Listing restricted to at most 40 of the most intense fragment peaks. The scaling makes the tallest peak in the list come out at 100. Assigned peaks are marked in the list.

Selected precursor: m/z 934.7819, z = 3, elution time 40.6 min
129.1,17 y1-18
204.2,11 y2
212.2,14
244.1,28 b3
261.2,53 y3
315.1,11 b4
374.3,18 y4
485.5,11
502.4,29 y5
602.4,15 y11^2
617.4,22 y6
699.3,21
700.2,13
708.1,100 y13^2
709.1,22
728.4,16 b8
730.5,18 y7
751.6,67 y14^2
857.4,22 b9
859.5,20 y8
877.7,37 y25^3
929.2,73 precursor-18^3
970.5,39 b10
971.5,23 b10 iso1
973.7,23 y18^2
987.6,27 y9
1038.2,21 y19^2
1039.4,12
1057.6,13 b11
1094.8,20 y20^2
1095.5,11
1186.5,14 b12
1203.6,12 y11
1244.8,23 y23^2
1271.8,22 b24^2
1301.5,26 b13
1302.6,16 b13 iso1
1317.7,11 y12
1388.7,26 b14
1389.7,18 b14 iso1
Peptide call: GDAAGDKLELSEDSPNSEQELDKIGGK
Certainty: 99%
Other possibilities: none close
PTMs: none; Elemental formula: C115H188N32O49; Monoisotopic mass: 2801.3203 Da; Bond coverage: 21 of 26

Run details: Taxon: Mus musculus. The sample: strain: TX1072 female embryonic stem cell line or derived clone; material: embryonic stem cell nuclear extract; extract: anti-FLAG immunoprecipitation, on-bead digest. Proteins were proteolysed with trypsin. Instrument used: Orbitrap Fusion. Fragmentation used: HCD. Low-resolution MS/MS; allow 0.5 m/z on fragment masses.